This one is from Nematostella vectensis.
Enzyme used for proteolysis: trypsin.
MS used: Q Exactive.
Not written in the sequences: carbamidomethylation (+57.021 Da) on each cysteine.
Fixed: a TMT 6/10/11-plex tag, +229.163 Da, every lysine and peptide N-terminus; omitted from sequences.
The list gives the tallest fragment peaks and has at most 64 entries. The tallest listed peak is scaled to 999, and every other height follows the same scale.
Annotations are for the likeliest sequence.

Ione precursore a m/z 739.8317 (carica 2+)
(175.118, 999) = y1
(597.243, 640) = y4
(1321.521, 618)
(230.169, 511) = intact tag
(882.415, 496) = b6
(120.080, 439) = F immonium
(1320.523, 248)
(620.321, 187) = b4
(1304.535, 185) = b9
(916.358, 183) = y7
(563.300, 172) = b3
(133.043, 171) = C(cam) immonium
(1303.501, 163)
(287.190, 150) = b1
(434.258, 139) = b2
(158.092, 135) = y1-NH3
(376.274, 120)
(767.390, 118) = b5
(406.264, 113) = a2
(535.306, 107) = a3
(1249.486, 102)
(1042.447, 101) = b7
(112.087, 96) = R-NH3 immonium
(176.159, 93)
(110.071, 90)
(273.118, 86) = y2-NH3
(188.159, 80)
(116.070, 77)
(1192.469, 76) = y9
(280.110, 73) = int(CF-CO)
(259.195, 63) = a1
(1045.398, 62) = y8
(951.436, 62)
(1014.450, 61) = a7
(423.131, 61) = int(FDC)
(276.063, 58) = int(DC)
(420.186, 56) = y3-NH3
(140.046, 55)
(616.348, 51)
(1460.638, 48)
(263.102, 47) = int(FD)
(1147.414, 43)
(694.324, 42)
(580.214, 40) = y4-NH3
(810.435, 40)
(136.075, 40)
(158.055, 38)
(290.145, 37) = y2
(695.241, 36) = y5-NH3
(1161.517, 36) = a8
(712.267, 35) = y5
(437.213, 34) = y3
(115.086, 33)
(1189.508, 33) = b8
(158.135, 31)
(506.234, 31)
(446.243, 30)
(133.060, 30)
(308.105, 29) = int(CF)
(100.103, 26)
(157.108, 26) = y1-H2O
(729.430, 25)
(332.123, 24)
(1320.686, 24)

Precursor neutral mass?
The expression (m/z − 1.00728) × 2 evaluates to 1477.649 Da.

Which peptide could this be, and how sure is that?
GFEGFDCFDR
Estimated confidence: high

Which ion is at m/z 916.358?
The ion y7 gives the peak at m/z 916.358; it corresponds to the last 7 residues (GFDCFDR), charge 1+.